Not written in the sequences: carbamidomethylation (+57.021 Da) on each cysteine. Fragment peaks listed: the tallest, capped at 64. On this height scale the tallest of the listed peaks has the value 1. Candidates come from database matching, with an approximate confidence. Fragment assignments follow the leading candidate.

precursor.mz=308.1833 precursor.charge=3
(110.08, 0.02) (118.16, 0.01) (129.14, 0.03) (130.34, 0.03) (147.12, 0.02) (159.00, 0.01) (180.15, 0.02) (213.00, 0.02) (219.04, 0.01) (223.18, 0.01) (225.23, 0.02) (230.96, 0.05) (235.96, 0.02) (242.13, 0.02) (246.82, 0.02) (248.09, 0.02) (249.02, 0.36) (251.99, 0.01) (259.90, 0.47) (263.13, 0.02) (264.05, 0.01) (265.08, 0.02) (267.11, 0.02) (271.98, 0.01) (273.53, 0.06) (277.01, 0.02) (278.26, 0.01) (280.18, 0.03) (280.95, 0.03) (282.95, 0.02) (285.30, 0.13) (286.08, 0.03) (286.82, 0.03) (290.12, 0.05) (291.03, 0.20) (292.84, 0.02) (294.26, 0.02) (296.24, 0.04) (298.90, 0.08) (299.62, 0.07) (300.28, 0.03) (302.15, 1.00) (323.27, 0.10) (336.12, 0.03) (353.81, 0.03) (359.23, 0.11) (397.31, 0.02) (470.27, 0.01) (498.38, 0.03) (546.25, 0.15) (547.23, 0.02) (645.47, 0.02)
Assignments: 259.90 is y2 | 285.30 is y5^2+ | 302.15 is precursor-H2O^3+ | 323.27 is b6-H2O^2+ | 359.23 is y3
Match: ESHPLVLK
ID confidence: fairly confident, 95%
Lower-ranked matches: none
Modified residues: none
Molecular formula: C42H71N11O12
Calculated mass: 921.5284 Da
Error: -0.3 ppm
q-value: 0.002
Protein match: Putative phosphoesterase YjcG (yjcG, O31629)
Protein's organism: Bacillus subtilis
Precursor neutral mass: 921.528 Da
Residues whose order the peaks leave open: E1-H3, P4-L5, L7-K8

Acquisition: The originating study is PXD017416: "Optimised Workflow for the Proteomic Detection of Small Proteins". The sample material stems from Bacillus subtilis subsp. subtilis str. 168. The sample: strain: 168 trp+; material: cells; extract: Lys-C digest; method: LTQ Orbitrap Elite, CID. Fragmentation used: CID. Low-resolution MS/MS; allow 0.5 m/z on fragment masses.